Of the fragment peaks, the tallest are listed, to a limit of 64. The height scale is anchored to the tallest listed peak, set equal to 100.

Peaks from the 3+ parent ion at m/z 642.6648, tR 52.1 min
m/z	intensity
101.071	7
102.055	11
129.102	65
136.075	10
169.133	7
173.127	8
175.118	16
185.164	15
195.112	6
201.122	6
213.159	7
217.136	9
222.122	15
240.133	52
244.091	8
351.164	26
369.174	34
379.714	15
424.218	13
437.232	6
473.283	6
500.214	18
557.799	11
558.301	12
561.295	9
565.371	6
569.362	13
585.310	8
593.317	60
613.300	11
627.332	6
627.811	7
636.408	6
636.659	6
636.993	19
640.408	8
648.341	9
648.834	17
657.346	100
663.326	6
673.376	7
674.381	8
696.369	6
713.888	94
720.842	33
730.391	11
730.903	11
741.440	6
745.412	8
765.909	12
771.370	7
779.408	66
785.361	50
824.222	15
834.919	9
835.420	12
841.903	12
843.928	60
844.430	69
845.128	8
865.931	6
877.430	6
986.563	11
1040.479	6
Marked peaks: 175.118 y(1) | 473.283 y(4) | 379.714 y(6) 2+ | 437.232 y(7) 2+ | 557.799 y(9) 2+ | 593.317 y(10) 2+ | 657.346 y(11) 2+ | 713.888 y(12) 2+ | 779.408 y(13) 2+ | 843.928 y(14) 2+ | 240.133 b(2) | 369.174 b(3) | 500.214 b(4) | 613.300 b(5) | 648.341 y(11)-H2O 2+ | 648.834 y(11)-NH3 2+ | 834.919 y(14)-H2O 2+ | 835.420 y(14)-NH3 2+ | 222.122 b(2)-H2O | 351.164 b(3)-H2O | 636.659 precursor-H2O 3+ | 636.993 precursor-NH3 3+ | 101.071 immonium Q | 102.055 immonium E | 558.301 y(9) 2+ 13C | 844.430 y(14) 2+ 13C
Peptide candidates:
#1 (pyro)-QKEMLQAQLDREAQVR [99%]
Molecular formula: C80H136N26O27S
Theoretical neutral mass: 1924.9789 Da
Precursor error: -3.3 ppm
Matched intensity: 63%
Cleavages seen: 10 of 15
Protein match: Stalled ribosome sensor GCN1 (GCN1, Q92616)
Position in protein: 830-845
Taxon: Homo sapiens
Precursor neutral mass: 1924.973 Da
Order not shown by the fragments: Q1-K2, Q8-L9, R11-E12, A13-V15

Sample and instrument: The sample was sourced from Homo sapiens. Conditions of this sample: extract: whole proteome; method: triplex SILAC (light/medium/heavy), basic reversed-phase fractionation, Q Exactive; silac mix: light lenalidomide 1 uM, medium lenalidomide 10 uM, heavy DMSO; fraction: 19. Enzyme used for proteolysis: trypsin. Ions fragmented via HCD.